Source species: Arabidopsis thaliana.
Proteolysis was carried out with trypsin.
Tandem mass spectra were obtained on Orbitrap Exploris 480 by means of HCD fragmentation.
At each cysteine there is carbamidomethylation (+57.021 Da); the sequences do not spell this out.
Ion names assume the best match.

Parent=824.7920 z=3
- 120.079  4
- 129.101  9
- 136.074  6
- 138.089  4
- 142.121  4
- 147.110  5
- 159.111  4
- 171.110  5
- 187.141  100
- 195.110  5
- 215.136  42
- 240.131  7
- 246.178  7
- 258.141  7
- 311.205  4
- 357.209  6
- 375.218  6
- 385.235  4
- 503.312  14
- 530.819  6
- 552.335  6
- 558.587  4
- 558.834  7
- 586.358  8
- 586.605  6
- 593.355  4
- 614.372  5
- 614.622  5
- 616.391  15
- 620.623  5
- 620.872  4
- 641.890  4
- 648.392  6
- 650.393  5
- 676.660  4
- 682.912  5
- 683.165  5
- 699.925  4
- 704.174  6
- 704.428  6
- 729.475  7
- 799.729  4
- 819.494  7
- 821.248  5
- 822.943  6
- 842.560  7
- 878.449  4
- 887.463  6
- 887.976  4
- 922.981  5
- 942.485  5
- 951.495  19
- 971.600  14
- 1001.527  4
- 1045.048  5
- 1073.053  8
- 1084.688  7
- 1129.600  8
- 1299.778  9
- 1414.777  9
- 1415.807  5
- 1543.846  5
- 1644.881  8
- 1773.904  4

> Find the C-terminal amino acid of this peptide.
Lysine, symbol K.

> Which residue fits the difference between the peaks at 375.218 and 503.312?
Observed 128.094, residue mass 128.095, matched to lysine (K).

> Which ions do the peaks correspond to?
y1-18 = 129.101, y1 = 147.110, int. LG = 171.110, a2 = 187.141, b2 = 215.136, int. KE-18 = 240.131, y2 = 246.178, int. KE = 258.141, y3-18 = 357.209, y3 = 375.218, b4 = 385.235, y4 = 503.312, y5 = 616.391, y11^2+ = 650.393, y6 = 729.475, y14^2+ = 822.943, y7 = 842.560, y15-18^2+ = 878.449, y15^2+ = 887.463, y16^2+ = 922.981, y17-18^2+ = 942.485, y17^2+ = 951.495, y8 = 971.600, y20^2+ = 1073.053, y9 = 1084.688, y21^2+ = 1129.600, y11 = 1299.778, y12 = 1414.777, y13 = 1543.846, y14 = 1644.881, y15 = 1773.904

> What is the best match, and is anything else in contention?
TILGSVGAETEDSQIELLLKEVK
Estimated probability: 0.90

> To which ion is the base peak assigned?
The m/z 187.141 peak is a2, meaning the first 2 residues (TI), charge 1+, minus CO.

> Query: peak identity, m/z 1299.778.
It is y11 at m/z 1299.778: the last 11 residues (SQIELLLKEVK), charge 1+.

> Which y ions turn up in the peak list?
y1, y2, y3, y4, y5, y6, y7, y8, y9, y11, y12, y13, y14, y15, y16, y17, y20 and y21.